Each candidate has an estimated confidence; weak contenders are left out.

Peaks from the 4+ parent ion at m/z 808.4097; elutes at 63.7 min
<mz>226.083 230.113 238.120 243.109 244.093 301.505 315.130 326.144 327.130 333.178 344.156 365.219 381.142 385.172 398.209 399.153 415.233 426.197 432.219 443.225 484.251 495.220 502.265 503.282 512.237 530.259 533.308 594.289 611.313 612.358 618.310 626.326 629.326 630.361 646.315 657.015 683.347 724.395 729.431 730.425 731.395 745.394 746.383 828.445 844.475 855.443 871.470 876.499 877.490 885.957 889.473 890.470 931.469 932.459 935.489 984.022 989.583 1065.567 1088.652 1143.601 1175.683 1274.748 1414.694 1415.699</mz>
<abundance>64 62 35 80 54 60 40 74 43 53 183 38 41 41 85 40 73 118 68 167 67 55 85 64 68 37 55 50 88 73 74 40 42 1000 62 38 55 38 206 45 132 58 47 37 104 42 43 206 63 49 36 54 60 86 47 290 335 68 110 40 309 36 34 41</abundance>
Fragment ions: 828.445 is y13^2+, 885.957 is y14^2+, 935.489 is y15^2+, 984.022 is y16^2+, 243.109 is b2, 344.156 is b3, 226.083 is b2-NH3, 326.144 is b3-H2O, 327.130 is b3-NH3
Call: NQTWSQYGDALPVDVFLREESIEHIQR - about even
Neutral mass: 3229.610 Da

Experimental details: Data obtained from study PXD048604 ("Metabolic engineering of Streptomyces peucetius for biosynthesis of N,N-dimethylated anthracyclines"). The sample comes from Streptomyces peucetius subsp. caesius. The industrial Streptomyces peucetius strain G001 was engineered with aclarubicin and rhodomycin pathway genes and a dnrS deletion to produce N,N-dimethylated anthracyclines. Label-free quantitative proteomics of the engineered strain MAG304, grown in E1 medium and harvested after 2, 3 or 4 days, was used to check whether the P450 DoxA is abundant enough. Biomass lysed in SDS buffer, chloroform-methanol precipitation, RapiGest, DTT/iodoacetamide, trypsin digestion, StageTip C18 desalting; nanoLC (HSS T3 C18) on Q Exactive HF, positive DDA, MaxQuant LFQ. The protein sample was treated with trypsin for digestion. The fragmentation method was HCD, and the measurements were made on Q Exactive HF.